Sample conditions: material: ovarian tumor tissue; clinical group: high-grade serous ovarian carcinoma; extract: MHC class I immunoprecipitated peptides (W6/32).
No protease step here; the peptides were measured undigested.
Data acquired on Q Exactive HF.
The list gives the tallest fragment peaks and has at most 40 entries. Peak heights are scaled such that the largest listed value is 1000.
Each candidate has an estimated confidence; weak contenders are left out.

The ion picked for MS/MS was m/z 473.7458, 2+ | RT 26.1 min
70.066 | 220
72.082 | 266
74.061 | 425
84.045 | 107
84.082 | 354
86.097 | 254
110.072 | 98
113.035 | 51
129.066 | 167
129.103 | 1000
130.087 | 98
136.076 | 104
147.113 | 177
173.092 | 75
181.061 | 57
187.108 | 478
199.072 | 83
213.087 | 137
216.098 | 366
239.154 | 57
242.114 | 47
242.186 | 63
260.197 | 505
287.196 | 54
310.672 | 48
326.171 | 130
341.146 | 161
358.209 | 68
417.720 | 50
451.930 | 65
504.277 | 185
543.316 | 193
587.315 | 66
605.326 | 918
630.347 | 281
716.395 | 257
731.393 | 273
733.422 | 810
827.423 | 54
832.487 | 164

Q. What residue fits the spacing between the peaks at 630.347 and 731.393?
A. Between the peaks lies a gap of 101.046, matching threonine (T), for which the residue mass is 101.048.

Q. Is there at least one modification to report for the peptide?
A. No, none.

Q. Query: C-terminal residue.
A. Lysine, K.

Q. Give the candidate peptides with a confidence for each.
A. TNTSAPDLK
Match confidence: firm
Alternatives: n/a

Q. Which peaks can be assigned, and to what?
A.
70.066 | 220 P immonium
72.082 | 266 ?
74.061 | 425 a1
84.045 | 107 ?
84.082 | 354 K-NH3 immonium
86.097 | 254 L/I immonium
110.072 | 98 ?
113.035 | 51 ?
129.066 | 167 ?
129.103 | 1000 y1-H2O
130.087 | 98 y1-NH3
136.076 | 104 ?
147.113 | 177 y1
173.092 | 75 ?
181.061 | 57 ?
187.108 | 478 ?
199.072 | 83 b2-NH3
213.087 | 137 ?
216.098 | 366 b2
239.154 | 57 ?
242.114 | 47 ?
242.186 | 63 y2-H2O
260.197 | 505 y2
287.196 | 54 ?
310.672 | 48 ?
326.171 | 130 internal PDL
341.146 | 161 ?
358.209 | 68 ?
417.720 | 50 ?
451.930 | 65 ?
504.277 | 185 ?
543.316 | 193 y5
587.315 | 66 ?
605.326 | 918 ?
630.347 | 281 y6
716.395 | 257 ?
731.393 | 273 y7
733.422 | 810 ?
827.423 | 54 y8-H2O
832.487 | 164 ?

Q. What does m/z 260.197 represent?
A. The annotation at m/z 260.197 is y2, which stands for the last 2 residues (LK), charge 1+.

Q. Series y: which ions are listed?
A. y1, y2, y5, y6 and y7.

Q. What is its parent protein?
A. Microtubule-associated protein 4 (MAP4, P27816), residues 925 to 933.

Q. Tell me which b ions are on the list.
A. b2.